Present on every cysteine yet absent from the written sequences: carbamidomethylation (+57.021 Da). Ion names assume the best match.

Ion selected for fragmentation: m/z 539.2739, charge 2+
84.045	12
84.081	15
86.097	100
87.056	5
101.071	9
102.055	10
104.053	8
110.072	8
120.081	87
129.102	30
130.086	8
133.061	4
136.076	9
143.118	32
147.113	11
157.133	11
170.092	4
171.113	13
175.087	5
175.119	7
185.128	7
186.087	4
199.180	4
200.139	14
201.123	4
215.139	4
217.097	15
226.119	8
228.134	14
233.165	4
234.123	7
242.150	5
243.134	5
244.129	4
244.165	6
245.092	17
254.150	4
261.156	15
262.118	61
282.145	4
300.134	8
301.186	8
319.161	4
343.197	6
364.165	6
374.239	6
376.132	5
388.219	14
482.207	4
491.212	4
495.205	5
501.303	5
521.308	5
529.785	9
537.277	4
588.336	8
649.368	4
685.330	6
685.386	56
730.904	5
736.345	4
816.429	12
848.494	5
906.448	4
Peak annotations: 84.081 = imm K-NH3; 86.097 = imm L/I; 87.056 = imm N; 104.053 = imm M; 120.081 = imm F; 129.102 = y1-H2O; 130.086 = y1-NH3; 147.113 = y1; 201.123 = int. SI; 234.123 = a2; 242.150 = y5-H2O 2+; 244.165 = y2; 245.092 = b2-NH3; 262.118 = b2; 301.186 = y3; 343.197 = y7 2+; 376.132 = b3-NH3; 388.219 = y4; 501.303 = y5; 588.336 = y6; 685.386 = y7; 816.429 = y8
Putative peptide: FNMPSISGPK
Confidence in the match: 99%
Error: +0.7 ppm | Explained intensity: 60% | Bond coverage: 8 of 9 | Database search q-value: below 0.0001 | Precursor neutral mass: 1076.533 Da | Stretches of unproven order: F1-N2

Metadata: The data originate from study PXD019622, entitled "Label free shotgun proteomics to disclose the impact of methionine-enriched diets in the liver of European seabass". The sample comes from Dicentrarchus labrax. European seabass juveniles were fed plant-based diets with four dietary methionine levels (0.77%, 1%, 1.36% and 1.66% w/w; 1% is the reference diet) for 85 days in triplicate tanks. Liver proteomes of three fish per tank (nine per diet) were compared by label-free shotgun proteomics to assess the hepatic response to methionine supplementation. Sample details: material: liver; time: 85 days of feeding. Digestion protease: trypsin. The data come from Q Exactive.